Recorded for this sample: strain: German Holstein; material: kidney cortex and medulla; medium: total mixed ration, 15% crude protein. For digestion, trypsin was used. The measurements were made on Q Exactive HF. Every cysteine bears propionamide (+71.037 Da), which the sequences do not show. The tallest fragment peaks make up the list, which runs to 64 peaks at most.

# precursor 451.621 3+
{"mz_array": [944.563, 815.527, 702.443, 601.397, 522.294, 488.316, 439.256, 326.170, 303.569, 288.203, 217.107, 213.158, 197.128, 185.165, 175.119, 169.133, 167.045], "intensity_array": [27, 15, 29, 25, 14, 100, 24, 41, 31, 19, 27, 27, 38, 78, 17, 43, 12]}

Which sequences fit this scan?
{"IVPVEITISLLR": "99%"}

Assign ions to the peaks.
{"internal VP-CO": 169.133, "y1": 175.119, "a2": 185.165, "internal VP": 197.128, "b2": 213.158, "y2": 288.203, "internal PVE": 326.170, "y4": 488.316, "y5": 601.397, "y6": 702.443, "y7": 815.527, "y8": 944.563}

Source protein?
UMP-CMP kinase (CMPK1, Q2KIW9), residues 62 to 73.

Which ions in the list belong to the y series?
y1, y2, y4, y5, y6, y7 and y8.

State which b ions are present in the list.
b2.